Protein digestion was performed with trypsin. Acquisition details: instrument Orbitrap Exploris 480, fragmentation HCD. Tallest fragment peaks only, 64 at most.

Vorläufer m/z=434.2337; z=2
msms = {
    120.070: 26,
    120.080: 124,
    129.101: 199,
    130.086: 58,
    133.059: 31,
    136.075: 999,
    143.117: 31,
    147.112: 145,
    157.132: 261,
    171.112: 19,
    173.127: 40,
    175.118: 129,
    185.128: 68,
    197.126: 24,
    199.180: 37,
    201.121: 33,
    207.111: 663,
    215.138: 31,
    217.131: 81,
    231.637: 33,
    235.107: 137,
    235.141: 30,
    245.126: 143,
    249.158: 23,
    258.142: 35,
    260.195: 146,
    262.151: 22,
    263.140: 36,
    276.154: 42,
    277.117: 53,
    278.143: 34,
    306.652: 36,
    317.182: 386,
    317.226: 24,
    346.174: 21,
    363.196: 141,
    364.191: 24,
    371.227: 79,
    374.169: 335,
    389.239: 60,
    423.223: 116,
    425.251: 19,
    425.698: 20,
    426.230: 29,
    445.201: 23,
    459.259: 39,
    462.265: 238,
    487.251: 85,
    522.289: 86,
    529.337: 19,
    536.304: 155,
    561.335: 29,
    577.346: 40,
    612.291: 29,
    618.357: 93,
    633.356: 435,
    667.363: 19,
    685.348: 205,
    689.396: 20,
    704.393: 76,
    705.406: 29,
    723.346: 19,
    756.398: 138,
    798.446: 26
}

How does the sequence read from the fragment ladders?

Given a precursor m/z of 434.2337 and a charge of 2+, the neutral mass equals 866.453 Da.

The y ladder begins at 19.018 (water plus a proton) and is read from the C-terminus:
y1 147.112: +128.094 = K
y2 260.195: +113.083 = L/I
y3 389.239: +129.044 = E
y4 536.304: +147.065 = F
y5 633.356: +97.052 = P
y6 704.393: +71.037 = A
MH+ exceeds the last y ion by 163.07, corresponding to Y

The peptide assignment is YAPFEIK, for which the calculated mass is 866.454 Da. Telling L from I takes more than these masses.

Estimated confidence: 99%
Interpreted peaks: 120.080 is immonium F | 129.101 is y_1-H2O | 130.086 is y_1-NH3 | 136.075 is immonium Y | 147.112 is y_1 | 207.111 is a_2 | 217.131 is int(PF-CO) | 235.107 is b_2 | 245.126 is int(PF) | 260.195 is y_2 | 277.117 is int(FE) | 317.182 is y_5²⁺ | 371.227 is y_3-H2O | 374.169 is int(PFE) | 389.239 is y_3 | 487.251 is int(PFEI) | 536.304 is y_4 | 633.356 is y_5 | 704.393 is y_6